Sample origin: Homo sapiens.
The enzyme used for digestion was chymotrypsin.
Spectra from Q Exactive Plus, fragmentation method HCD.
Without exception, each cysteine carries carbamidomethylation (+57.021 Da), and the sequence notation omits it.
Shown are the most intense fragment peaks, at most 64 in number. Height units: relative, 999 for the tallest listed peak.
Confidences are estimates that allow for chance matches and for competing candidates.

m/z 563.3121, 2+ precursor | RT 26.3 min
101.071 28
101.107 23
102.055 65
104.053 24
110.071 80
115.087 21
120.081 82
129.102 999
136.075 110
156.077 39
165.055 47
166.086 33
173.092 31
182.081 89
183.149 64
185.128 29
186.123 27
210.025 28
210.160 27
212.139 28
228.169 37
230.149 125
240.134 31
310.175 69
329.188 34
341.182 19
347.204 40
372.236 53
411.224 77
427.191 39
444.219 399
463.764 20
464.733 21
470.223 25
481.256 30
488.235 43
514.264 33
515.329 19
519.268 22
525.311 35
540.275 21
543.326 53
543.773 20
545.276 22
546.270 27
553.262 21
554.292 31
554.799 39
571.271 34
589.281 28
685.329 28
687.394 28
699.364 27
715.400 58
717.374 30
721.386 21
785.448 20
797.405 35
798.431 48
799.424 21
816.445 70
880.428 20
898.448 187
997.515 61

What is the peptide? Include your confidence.
1. KVTGSLETKY (confident)

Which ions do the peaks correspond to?
101.107 [a1]; 102.055 [imm E]; 136.075 [imm Y]; 182.081 [y1]; 210.160 [b2-18]; 228.169 [b2]; 310.175 [y2]; 411.224 [y3]; 463.764 [b9-18^2+]; 540.275 [y4]; 554.799 [precursor-17^2+]; 715.400 [b7]; 797.405 [y7]; 798.431 [b8-18]; 799.424 [b8-17]; 816.445 [b8]; 880.428 [y8-18]; 898.448 [y8]; 997.515 [y9]

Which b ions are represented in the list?
b2, b7 and b8.

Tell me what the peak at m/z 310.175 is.
m/z 310.175 corresponds to y2, i.e. the last 2 residues (KY), charge 1+.

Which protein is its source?
Non-selective voltage-gated ion channel VDAC1 (VDAC1, P21796), residues 53 to 62.